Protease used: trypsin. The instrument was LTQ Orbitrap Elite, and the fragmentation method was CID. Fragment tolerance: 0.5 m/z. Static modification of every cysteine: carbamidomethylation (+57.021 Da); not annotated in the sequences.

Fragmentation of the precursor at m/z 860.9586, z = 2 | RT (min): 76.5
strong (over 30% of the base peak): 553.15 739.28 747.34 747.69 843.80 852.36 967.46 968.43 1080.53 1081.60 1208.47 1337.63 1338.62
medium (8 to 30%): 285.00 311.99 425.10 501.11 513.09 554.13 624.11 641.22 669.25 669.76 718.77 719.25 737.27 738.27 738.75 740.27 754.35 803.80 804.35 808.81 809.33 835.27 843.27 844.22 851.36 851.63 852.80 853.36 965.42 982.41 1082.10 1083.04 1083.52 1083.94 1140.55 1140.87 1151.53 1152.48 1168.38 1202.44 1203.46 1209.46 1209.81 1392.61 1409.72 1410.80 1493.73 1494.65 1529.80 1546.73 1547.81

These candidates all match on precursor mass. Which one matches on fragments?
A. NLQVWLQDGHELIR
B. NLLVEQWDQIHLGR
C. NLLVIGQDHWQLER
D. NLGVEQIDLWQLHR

Option D, NLGVEQIDLWQLHR. The b and y ions that match come to 8 for A, 7 for B, 9 for C and 22 for D.

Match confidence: 99%
Ions assigned:
747.34  y12(2+)
967.46  y7
1337.63  y10
739.28  y5
968.43  y7 M+1
1208.47  y9
553.15  y4
1338.62  y10 M+1
1080.53  y8
803.80  y13(2+)
1546.73  b13
754.35  b7
965.42  b9-17
554.13  y4 M+1
1209.46  y9 M+1
737.27  b7-17
669.25  y10(2+)
425.10  y3
1409.72  b12
311.99  y2
1151.53  b10-17
285.00  b3
851.36  b8-18
740.27  y5 M+1
1392.61  b12-17
1493.73  y12
1547.81  b13 M+1
1152.48  b10-17 M+1
1494.65  y12 M+1
738.27  b7-17 M+1
1140.55  a10
1410.80  b12 M+1
718.77  y11(2+)
641.22  b6
982.41  b9
1529.80  b13-17
513.09  b5